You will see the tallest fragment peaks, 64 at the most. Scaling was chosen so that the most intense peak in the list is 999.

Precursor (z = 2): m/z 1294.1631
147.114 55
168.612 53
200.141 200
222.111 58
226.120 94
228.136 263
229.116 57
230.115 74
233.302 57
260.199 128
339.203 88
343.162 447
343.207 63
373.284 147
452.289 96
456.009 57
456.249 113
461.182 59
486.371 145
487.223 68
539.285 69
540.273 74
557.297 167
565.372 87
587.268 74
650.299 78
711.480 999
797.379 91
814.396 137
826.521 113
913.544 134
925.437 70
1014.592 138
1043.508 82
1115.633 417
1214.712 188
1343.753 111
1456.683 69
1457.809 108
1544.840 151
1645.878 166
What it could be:
#1 NIDLTQEQTSNEVTTSDPQLLLK (confidence 0.99)
Mods: none; Chemical formula: C109H183N29O43; Precursor error: +3.6 ppm; Explained intensity: 86%; Bond coverage: 18 of 22; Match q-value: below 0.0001; Source protein: J-type co-chaperone JAC1, mitochondrial (JAC1, P53193); Protein's organism: Saccharomyces cerevisiae; Measured neutral mass: 2586.312 Da
Ions assigned: 711.480 -> y6 | 343.162 -> b3 | 1115.633 -> y10 | 228.136 -> b2 | 200.141 -> a2 | 1214.712 -> y11 | 557.297 -> b5 | 1645.878 -> y15 | 1544.840 -> y14 | 373.284 -> y3 | 486.371 -> y4 | 1014.592 -> y9 | 814.396 -> b7 | 913.544 -> y8 | 260.199 -> y2 | 456.249 -> b4 | 1343.753 -> y12 | 1457.809 -> y13 | 452.289 -> internal PQLL | 226.120 -> internal PQ | 797.379 -> b7-NH3 | 339.203 -> internal PQL | 565.372 -> internal PQLLL | 1043.508 -> b9 | 230.115 -> internal TQ | 540.273 -> b5-NH3 | 925.437 -> b8-NH3 | 539.285 -> b5-H2O | 147.114 -> y1

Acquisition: The specimen is from Saccharomyces cerevisiae. The sample: material: mitochondria; genotype: fmp40 deletion; method: Orbitrap Exploris 480, DDA positive mode. Protein cleavage by trypsin. Ions fragmented via HCD.